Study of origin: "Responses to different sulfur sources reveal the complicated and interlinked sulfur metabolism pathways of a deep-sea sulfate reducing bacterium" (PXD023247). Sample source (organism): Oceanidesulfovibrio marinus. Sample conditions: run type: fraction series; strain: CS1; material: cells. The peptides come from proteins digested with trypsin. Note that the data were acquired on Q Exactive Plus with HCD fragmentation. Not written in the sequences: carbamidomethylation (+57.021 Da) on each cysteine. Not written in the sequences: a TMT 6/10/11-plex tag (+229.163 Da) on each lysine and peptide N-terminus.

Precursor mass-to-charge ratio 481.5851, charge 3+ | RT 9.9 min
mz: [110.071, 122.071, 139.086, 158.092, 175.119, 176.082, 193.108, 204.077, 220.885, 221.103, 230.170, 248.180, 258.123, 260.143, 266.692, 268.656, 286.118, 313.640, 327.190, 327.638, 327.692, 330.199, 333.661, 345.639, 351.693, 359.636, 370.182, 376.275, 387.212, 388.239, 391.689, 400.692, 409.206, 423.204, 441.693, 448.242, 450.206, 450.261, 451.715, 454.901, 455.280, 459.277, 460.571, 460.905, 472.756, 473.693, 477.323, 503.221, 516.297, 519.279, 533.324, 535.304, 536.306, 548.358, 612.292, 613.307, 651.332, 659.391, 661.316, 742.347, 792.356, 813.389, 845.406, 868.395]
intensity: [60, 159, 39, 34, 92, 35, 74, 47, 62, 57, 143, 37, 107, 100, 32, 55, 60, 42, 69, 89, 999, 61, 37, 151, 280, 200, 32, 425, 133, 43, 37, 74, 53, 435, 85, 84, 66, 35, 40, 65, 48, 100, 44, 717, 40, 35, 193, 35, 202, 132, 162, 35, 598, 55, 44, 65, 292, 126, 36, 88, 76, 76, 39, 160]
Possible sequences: {"M(+15.99)AAM(+15.99)DNATK": "90%"}
Formula: C53[13C]8H105N13[15N]2O20S2
Precursor error: +1.7 ppm
Explained intensity: 13%
Bonds covered: 5 of 8
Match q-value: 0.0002
Source protein: ATP synthase gamma chain (atpG, A0A6P1ZK43)
Location: 250-258
Taxon: Oceanidesulfovibrio marinus
Measured neutral mass: 1441.733 Da
Stretches of unproven order: M1-A2, M4-N6
Fragment ions: 376.275 y1 | 477.323 y2 | 548.358 y3 | 448.242 b2 | 519.279 b3 | 455.280 b3-CH4SO | 230.170 cleaved tag